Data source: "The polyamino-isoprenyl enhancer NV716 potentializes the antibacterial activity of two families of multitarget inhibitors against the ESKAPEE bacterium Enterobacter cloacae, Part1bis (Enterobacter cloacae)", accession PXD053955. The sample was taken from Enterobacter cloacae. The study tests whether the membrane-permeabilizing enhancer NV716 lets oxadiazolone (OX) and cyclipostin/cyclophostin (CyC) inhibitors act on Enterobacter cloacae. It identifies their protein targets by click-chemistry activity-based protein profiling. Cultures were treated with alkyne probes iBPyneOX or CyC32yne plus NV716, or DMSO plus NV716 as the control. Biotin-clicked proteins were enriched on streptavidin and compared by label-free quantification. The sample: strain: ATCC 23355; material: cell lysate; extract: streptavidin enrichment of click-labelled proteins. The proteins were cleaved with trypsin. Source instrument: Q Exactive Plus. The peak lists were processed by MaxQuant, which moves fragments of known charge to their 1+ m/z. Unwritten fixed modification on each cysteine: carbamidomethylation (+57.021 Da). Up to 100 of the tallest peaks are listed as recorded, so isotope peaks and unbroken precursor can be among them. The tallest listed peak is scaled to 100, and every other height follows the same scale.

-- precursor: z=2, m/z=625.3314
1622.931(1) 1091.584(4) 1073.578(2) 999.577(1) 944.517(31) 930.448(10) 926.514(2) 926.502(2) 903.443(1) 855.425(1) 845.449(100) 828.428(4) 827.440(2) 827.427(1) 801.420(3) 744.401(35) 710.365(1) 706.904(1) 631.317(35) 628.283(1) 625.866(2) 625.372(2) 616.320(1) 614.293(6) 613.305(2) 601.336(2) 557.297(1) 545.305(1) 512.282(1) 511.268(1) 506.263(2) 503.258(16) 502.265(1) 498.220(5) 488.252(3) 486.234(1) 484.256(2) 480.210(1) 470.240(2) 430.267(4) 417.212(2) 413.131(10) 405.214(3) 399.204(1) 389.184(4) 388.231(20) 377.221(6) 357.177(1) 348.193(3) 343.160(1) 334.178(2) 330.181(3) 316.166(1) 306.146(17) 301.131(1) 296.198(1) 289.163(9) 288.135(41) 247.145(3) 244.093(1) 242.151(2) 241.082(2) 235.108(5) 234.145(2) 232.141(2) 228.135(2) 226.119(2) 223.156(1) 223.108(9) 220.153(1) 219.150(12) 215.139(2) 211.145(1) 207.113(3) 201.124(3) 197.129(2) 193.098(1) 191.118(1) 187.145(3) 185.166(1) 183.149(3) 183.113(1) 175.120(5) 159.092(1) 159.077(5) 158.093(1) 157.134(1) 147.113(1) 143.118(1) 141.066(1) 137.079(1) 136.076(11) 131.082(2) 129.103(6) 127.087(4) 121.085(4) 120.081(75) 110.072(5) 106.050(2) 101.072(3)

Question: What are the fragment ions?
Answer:
* 175.120 = y1
* 232.141 = y2
* 289.163 = y3
* 388.231 = y4
* 503.258 = y5
* 631.317 = y6
* 316.166 = y6^2
* 744.401 = y7
* 845.449 = y8
* 944.517 = y9
* 1091.584 = y10
* 159.077 = b2
* 306.146 = b3
* 405.214 = b4
* 506.263 = b5
* 158.093 = y1-NH3
* 486.234 = y5-NH3
* 613.305 = y6-H2O
* 614.293 = y6-NH3
* 827.440 = y8-H2O
* 828.428 = y8-NH3
* 926.502 = y9-H2O
* 1073.578 = y10-H2O
* 141.066 = b2-H2O
* 288.135 = b3-H2O
* 488.252 = b5-H2O
* 601.336 = b6-H2O
* 131.082 = a2
* 377.221 = a4
* 183.113 = VT-H2O internal
* 187.145 = TL-CO internal
* 197.129 = TL-H2O internal
* 201.124 = VT internal
* 207.113 = SF-CO internal
* 215.139 = TL internal
* 219.150 = FV-CO internal
* 235.108 = SF internal
* 242.151 = LQ internal
* 244.093 = QD internal
* 247.145 = FV internal
* 330.181 = FVT-H2O internal
* 334.178 = SFV internal
* 343.160 = QDV internal
* 348.193 = FVT internal
* 357.177 = LQD internal
* 101.072 = Imm-Q
* 120.081 = Imm-F
* 121.085 = Imm-F iso1
* 220.153 = FV-CO internal iso1

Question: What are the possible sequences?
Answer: ASFVTLQDVGGR, probability 0.99

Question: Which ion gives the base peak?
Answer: For m/z 845.449, the assignment is y8: the last 8 residues (TLQDVGGR), charge 1+.

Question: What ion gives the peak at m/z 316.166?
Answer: The annotation at m/z 316.166 is y6^2, which stands for the last 6 residues (QDVGGR), charge 2+.

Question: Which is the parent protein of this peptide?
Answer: Lysine--tRNA ligase (lysS, A0A6S5JWU2), residues 83 to 94; number of other genes with the same peptide: 1.

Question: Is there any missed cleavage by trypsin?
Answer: Count: 0.